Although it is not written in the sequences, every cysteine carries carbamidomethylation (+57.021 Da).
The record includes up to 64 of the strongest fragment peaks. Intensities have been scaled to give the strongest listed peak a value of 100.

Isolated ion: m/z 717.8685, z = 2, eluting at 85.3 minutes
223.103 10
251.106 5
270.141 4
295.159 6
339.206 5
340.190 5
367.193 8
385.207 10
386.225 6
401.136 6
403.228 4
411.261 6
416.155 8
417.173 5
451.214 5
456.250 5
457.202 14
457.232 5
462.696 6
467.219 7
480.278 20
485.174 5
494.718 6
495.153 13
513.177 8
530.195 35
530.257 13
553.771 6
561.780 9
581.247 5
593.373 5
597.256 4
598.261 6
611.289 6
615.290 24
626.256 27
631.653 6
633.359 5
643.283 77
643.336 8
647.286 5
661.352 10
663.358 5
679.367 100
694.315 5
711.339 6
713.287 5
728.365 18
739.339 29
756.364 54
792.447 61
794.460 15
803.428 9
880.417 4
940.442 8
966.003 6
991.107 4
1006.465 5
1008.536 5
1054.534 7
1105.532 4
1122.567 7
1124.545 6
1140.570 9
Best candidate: DNWNILPSLSYI (0.99)
Theoretical neutral mass: 1433.7191 Da
Precursor mass error: +2.3 ppm
Cleavages seen: 6 of 11
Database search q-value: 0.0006
Neutral mass: 1433.722 Da
Peptide ends: one end was not made by the enzyme
Annotated peaks: 295.159 [y2+] | 385.207 [int. PSLS] | 411.261 [int. ILPS] | 416.155 [b3+] | 451.214 [int. SLSY] | 513.177 [b4-NH3+] | 530.195 [b4+] | 615.290 [a5+] | 626.256 [b5-NH3+] | 643.283 [b5+] | 661.352 [y6-H2O+] | 679.367 [y6+] | 739.339 [b6-NH3+] | 756.364 [b6+] | 792.447 [y7+] | 940.442 [b8+] | 1122.567 [b10-H2O+] | 1140.570 [b10+]

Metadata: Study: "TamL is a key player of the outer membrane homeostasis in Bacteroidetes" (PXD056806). The biological source of the sample is Flavobacterium johnsoniae. Sample conditions: medium: CYE medium. The protein sample was treated with trypsin for digestion. Instrument: timsTOF Pro.